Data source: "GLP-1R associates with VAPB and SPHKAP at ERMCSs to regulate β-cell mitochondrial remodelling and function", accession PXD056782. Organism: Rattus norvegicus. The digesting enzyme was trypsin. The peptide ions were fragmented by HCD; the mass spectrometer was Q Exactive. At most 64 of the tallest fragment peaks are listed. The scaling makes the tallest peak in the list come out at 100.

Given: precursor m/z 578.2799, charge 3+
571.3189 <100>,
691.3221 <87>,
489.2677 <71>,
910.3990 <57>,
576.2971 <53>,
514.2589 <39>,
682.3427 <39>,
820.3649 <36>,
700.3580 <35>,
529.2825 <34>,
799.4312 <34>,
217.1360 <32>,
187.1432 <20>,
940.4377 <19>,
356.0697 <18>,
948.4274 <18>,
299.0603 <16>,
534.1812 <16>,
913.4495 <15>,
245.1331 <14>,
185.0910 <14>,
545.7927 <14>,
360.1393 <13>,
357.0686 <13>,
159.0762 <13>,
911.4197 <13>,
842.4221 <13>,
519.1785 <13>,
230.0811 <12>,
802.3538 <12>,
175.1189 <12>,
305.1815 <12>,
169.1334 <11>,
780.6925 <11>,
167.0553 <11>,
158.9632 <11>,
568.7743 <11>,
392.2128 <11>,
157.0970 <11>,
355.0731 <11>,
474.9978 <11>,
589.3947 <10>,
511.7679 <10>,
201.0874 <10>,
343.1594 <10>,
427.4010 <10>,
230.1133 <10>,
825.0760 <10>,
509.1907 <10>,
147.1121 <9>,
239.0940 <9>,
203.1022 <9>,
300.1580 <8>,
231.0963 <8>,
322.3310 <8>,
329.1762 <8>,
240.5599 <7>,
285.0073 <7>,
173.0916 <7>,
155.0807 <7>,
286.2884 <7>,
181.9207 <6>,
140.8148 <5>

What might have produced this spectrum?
{"LKTEEPSGAEDSPSGTK": "almost certain, 99%"}

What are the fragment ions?
691.32 y7 | 489.27 y5 | 576.30 y6 | 820.36 y8 | 948.43 y10 | 245.13 y5^2 | 360.14 int TEE | 842.42 b8 | 802.35 y8-18 | 305.18 y3 | 392.21 y4 | 343.16 int PSGT | 147.11 y1

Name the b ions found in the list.
b8.